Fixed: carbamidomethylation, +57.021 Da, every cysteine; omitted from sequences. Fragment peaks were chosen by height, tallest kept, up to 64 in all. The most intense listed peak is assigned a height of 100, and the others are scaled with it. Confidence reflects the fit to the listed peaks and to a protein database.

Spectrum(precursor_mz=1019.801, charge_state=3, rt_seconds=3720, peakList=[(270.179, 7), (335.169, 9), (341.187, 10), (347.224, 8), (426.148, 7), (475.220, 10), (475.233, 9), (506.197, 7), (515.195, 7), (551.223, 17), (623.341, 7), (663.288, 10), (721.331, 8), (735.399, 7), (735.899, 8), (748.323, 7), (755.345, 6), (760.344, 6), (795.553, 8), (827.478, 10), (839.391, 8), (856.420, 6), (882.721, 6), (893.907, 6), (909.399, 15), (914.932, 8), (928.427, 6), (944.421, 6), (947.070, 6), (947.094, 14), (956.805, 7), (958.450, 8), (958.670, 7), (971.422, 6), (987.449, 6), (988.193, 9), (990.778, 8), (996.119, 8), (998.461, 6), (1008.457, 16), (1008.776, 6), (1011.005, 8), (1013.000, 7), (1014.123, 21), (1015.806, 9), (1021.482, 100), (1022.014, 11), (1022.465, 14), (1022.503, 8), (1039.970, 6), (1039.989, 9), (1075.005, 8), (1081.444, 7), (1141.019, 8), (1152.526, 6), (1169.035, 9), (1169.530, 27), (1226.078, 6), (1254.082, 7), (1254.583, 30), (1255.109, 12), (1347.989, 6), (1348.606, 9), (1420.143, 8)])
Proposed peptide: AFGSGMGLGMAYSNCQHDFQAPYLLHGK
Chance of being right: 60%
Neutral mass: 3056.381 Da
Fragment annotation: 341.187 [y3] | 551.223 [b6] | 721.331 [b8] | 760.344 [b9-18] | 827.478 [y7] | 909.399 [b10] | 947.094 [y26^3+] | 996.119 [y27^3+] | 1014.123 [p-17^3+] | 1075.005 [y18^2+] | 1169.035 [y20^2+] | 1254.082 [y22^2+] | 1420.143 [y26^2+]

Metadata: The sample analysed here came from Homo sapiens. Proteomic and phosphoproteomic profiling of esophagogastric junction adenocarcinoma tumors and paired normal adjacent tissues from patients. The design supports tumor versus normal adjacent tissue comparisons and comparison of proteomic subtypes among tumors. Recorded for this sample: material: esophagogastric junction tissue. enzyme=trypsin. Instrument for these spectra: autoflex.